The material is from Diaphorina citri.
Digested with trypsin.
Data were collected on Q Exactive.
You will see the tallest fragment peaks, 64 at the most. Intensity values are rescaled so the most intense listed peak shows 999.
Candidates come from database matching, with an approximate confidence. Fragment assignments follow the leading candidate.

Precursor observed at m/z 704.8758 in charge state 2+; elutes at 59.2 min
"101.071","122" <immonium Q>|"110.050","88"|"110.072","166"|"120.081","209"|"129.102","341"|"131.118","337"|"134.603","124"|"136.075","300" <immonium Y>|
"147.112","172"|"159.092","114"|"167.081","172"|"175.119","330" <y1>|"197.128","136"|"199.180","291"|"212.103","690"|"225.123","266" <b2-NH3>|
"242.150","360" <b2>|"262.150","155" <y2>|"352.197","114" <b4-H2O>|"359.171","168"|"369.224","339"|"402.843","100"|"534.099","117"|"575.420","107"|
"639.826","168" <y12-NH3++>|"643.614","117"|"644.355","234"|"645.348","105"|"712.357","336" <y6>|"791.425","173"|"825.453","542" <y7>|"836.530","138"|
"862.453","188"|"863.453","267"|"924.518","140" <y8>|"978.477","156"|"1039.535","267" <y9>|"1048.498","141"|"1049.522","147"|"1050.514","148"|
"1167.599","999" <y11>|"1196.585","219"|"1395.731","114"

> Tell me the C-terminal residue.
Residue: arginine (R).

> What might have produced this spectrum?
LQGADVLSYLSSR
P(correct): 0.99

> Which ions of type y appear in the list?
y1, y2, y6, y7, y8, y9 and y11.

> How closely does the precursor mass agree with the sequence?
The calculated m/z equals 704.8752; accordingly, the error equals +0.9 ppm.